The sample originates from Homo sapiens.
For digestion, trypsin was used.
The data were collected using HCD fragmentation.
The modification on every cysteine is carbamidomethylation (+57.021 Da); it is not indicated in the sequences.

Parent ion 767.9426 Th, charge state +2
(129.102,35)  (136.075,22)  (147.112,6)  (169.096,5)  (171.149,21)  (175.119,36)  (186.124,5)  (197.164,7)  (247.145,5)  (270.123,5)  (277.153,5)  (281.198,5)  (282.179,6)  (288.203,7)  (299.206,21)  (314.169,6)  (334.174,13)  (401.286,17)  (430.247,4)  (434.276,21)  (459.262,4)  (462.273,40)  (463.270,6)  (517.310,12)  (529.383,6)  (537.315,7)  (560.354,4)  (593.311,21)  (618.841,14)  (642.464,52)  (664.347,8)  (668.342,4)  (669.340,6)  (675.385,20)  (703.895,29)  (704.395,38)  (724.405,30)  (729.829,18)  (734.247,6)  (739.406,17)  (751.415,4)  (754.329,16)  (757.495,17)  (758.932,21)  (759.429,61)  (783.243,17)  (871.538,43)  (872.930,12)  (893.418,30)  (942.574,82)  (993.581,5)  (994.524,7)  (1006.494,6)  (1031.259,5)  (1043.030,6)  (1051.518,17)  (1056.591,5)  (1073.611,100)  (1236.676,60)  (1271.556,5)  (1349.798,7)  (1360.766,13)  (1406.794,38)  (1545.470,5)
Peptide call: KGLYMANDLKLLR
Confidence: firm, 99%
Modified residues: none | Chemical formula: C69H119N19O18S | Monoisotopic mass: 1533.8701 Da | Bond coverage: 12 of 12 | From protein: Glutathione S-transferase kappa 1 (GSTK1, Q9Y2Q3) | Observed mass: 1533.871 Da
Annotation:
* 136.08 = immonium Y
* 169.10 = b2-NH3
* 175.12 = y1
* 186.12 = b2
* 277.15 = internal-LY
* 281.20 = b3-H2O
* 282.18 = b3-NH3
* 288.20 = y2
* 299.21 = b3
* 334.17 = internal-GLY
* 401.29 = y3
* 434.28 = a4
* 462.27 = b4
* 463.27 = y8-NH3++
* 529.38 = y4
* 537.32 = y9++
* 593.31 = b5
* 618.84 = y10++
* 642.46 = y5
* 664.35 = b6
* 675.39 = y11++
* 703.90 = y12++
* 704.40 = y12++ M+1
* 757.50 = y6
* 758.93 = prec-H2O++
* 759.43 = prec-NH3++
* 871.54 = y7
* 893.42 = b8
* 942.57 = y8
* 1006.49 = b9
* 1056.59 = y9-NH3
* 1073.61 = y9
* 1236.68 = y10
* 1360.77 = b12
* 1406.79 = y12